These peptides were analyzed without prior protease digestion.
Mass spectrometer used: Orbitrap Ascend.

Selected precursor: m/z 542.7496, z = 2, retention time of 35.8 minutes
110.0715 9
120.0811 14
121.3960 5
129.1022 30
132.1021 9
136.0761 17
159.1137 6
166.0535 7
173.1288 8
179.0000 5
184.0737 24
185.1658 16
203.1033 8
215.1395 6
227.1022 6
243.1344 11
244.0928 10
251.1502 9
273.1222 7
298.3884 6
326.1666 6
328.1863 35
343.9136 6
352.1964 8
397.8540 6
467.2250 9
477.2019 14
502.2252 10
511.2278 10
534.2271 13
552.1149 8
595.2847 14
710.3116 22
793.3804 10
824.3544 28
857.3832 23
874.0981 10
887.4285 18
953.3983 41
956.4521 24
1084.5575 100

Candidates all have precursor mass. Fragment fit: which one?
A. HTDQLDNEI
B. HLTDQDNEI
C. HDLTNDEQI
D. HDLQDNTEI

Answer B: HLTDQDNEI.

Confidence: very high
Ions assigned: 110.07 is imm H | 132.10 is y1 | 243.13 is y2-H2O | 251.15 is b2 | 352.20 is b3 | 467.23 is b4 | 477.20 is b8^2 | 595.28 is b5 | 710.31 is b6 | 824.35 is b7 | 953.40 is b8